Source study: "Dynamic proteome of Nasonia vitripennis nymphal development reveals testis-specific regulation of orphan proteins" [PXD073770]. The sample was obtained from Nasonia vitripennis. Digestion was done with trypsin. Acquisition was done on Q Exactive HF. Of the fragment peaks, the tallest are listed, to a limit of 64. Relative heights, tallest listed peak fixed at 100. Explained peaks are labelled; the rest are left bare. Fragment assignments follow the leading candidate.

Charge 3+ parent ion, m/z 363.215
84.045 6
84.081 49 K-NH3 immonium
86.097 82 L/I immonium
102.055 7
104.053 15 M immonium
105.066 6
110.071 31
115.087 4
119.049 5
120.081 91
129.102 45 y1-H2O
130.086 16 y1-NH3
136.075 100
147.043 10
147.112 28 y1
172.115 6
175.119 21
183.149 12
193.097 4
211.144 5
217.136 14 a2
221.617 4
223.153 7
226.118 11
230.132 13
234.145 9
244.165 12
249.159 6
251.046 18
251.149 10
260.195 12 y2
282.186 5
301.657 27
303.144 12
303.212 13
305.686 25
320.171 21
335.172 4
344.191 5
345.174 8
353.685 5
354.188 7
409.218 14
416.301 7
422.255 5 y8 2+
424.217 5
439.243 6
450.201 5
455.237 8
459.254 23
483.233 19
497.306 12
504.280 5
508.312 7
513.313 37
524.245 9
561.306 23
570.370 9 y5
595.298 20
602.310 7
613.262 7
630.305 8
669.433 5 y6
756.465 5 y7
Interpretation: MLSSVGRPIK
Probability: 99%
PTMs: none
Calculated mass: 1086.6219 Da
Intensity explained: 27%
Source protein: RRM domain-containing protein (A0A7M7T9M4)
Location: 91-100
Precursor neutral mass: 1086.623 Da
Order taken from the database: M1-L2, G6-P8